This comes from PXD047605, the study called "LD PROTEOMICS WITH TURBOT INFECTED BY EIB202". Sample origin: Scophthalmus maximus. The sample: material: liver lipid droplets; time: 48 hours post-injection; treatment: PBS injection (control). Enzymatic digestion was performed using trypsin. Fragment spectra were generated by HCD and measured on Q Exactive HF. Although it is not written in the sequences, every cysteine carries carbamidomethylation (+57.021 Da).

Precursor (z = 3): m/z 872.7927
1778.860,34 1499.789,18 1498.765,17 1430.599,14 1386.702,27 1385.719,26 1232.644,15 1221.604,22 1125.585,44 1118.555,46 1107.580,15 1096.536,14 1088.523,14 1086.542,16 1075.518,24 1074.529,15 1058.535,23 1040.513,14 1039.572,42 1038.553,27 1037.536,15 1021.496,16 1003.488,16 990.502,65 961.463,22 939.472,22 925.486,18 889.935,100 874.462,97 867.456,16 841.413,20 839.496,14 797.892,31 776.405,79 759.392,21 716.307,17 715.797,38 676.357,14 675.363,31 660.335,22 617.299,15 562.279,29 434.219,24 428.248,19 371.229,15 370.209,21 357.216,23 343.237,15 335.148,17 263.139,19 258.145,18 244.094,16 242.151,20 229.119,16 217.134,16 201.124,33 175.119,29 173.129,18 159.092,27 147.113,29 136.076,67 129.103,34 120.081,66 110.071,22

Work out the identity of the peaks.
110.07	imm. H
120.08	imm. F
136.08	imm. Y
173.13	a2+
175.12	y1+
201.12	b2+
242.15	int. LQ
244.09	int. QD
335.15	y2+
434.22	y3+
562.28	y4+
675.36	y5+
759.39	y6-NH3+
776.41	y6+
925.49	b8+
990.50	y8+
1038.55	b9+
1107.58	b10-H2O+
1118.56	y9+
1125.59	b10+
1221.60	b21++
1385.72	b12+
1498.77	b13+

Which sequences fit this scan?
{"VTETLPHFISPYLQDVTLQVCR": "near certain"}

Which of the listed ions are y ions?
y1, y2, y3, y4, y5, y6, y8 and y9.

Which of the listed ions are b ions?
b2, b8, b9, b10, b12, b13 and b21.